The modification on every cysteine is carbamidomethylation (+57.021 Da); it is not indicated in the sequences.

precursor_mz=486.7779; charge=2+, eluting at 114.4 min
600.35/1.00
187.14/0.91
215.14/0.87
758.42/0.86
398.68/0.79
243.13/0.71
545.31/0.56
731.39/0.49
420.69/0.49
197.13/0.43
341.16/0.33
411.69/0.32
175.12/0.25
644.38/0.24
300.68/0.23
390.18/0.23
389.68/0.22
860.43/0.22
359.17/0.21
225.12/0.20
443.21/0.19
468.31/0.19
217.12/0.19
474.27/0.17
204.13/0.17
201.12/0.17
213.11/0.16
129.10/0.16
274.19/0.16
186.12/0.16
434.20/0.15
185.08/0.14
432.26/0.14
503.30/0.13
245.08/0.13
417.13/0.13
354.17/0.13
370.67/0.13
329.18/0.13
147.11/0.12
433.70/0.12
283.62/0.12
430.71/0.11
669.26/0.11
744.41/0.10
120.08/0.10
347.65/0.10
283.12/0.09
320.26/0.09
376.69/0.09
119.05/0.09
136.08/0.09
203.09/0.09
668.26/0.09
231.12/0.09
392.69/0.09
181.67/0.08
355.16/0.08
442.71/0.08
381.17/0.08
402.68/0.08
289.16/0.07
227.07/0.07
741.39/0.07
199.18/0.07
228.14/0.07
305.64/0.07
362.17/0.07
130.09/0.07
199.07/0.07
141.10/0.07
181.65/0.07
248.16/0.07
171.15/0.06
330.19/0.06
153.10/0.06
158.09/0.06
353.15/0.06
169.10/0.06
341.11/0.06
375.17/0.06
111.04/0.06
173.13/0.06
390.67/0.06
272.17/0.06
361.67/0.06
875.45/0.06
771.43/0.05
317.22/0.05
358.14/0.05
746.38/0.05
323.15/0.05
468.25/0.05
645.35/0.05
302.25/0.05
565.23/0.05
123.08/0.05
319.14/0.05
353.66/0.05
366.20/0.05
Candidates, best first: {"TLNVAAEVR": 0.99}
PTMs: none
Molecular formula: C41H73N13O14
Monoisotopic mass: 971.5400 Da
Precursor error: +1.3 ppm
Bond coverage: 6 of 8
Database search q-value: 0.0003
Protein: Long-chain-fatty-acid--AMP ligase FadD23 (fadD23, P9WQ47)
Order taken from the database: T1-L2, A6-E7
Ions assigned: {"y1-NH3": 158.09, "y1": 175.12, "a2": 187.14, "b2-H2O": 197.13, "b2": 215.14, "y2": 274.19, "b3": 329.18, "y4": 474.27, "y5": 545.31, "y6": 644.38, "y7-NH3": 741.39, "y7": 758.42}

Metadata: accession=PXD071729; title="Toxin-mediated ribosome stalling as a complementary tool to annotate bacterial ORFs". The sample comes from Mycobacterium tuberculosis H37Rv. Proteins were cut into peptides with trypsin. Mass spectrometer: Orbitrap Eclipse.